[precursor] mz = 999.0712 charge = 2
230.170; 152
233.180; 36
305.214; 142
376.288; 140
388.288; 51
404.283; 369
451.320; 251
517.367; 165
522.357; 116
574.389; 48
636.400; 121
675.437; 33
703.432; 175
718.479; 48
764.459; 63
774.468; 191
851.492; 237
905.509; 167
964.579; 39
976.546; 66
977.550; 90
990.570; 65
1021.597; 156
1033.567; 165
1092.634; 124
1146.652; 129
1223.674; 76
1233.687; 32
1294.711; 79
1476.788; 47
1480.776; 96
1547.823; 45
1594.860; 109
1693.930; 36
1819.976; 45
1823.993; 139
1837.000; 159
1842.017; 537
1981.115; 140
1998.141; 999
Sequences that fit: {"[TMTpro]-VLGEAMAGISQNAK[TMTpro]": "very strong"}
PTMs: a TMTpro tag on the N-terminus and a TMTpro tag on K14
Chemical formula: C74[13C]14H151N19[15N]4O26S
Calculated mass: 1996.1272 Da
Error: +0.3 ppm
Explained intensity: 54%
Bond coverage: 13 of 13
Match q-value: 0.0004
Precursor neutral mass: 1996.128 Da
Residues the ladder does not order: none
Labelled peaks: 305.214 -> intact tag, 376.288 -> a1, 404.283 -> b1, 451.320 -> y1, 517.367 -> b2, 522.357 -> y2, 574.389 -> b3, 636.400 -> y3, 675.437 -> a4, 703.432 -> b4, 764.459 -> y4, 774.468 -> b5, 851.492 -> y5, 905.509 -> b6, 964.579 -> y6, 976.546 -> b7, 1021.597 -> y7, 1033.567 -> b8, 1092.634 -> y8, 1146.652 -> b9, 1223.674 -> y9, 1233.687 -> b10, 1294.711 -> y10, 1480.776 -> y12

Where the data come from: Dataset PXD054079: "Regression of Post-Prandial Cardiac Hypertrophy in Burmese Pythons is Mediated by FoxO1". The material is from Python bivittatus. The proteins underwent trypsin digestion. Instrument = Q Exactive HF-X. Fragment peaks have been charge-reduced to 1+ wherever their charge could be determined.